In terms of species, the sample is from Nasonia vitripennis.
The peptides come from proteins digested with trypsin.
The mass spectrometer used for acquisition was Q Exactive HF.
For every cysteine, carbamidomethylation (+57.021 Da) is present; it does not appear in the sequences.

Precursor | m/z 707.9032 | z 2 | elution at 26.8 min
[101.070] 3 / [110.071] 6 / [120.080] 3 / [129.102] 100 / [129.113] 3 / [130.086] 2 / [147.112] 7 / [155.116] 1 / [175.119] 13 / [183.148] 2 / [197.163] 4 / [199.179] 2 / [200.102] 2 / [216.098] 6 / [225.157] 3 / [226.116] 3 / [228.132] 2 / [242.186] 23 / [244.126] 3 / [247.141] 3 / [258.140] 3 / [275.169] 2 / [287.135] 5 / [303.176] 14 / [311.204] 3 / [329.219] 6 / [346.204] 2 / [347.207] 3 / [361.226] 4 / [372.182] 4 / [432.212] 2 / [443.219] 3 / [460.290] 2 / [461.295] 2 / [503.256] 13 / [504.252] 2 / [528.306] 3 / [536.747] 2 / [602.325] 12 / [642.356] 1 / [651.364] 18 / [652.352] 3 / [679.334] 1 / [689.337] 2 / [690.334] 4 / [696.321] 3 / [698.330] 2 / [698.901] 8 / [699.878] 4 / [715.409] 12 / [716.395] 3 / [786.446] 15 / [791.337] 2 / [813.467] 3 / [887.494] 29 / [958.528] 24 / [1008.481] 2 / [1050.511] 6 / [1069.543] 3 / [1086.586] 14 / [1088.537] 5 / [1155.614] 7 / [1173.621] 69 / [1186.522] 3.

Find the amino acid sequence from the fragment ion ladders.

For the precursor at m/z 707.9032 in charge state 2+, the neutral mass is 1413.792 Da.

y-ion series, C-terminus onward, starting at 19.018 (water plus a proton):
y1 175.119: +156.101 = R
y2 303.176: +128.057 = Q
y4 503.256: +200.080 = a gap consistent with A + E
y5 602.325: +99.069 = V
y6 715.409: +113.084 = L/I
y7 786.446: +71.037 = A
y8 887.494: +101.048 = T
y9 958.528: +71.034 = A
y10 1086.586: +128.058 = Q
y11 1173.621: +87.035 = S
From the end of the y ladder to the whole peptide (MH+): 241.18 = a gap consistent with K + L/I

b series, N-terminal residue first, counted from a proton (1.007):
b2 242.186: +241.179 = a gap consistent with K + L/I
b3 329.219: +87.033 = S

Sequence with mass gaps: [gap 241.179]SQATALV[gap 200.080]QR. L stands for leucine or isoleucine, which have the same mass.

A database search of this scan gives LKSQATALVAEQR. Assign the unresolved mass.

241.179 Da is LK, whose residues add up to 241.179.
200.080 Da is AE, whose residues add up to 200.080.
Total: 1413.794 Da calculated, 1413.792 Da from the precursor.

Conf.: very high
Assignments: 101.07 (imm(Q)), 129.11 (imm(R)), 175.12 (y1), 200.10 (int(QA)), 216.10 (int(SQ)), 225.16 (b2-17), 226.12 (int(ATA-18)), 242.19 (b2), 244.13 (int(ATA)), 287.14 (int(SQA)), 303.18 (y2), 311.20 (b3-18), 329.22 (b3), 503.26 (y4), 602.33 (y5), 642.36 (y12-18^2), 651.36 (y12^2), 698.90 (precursor-18^2), 715.41 (y6), 786.45 (y7), 887.49 (y8), 958.53 (y9), 1086.59 (y10), 1155.61 (y11-18), 1173.62 (y11)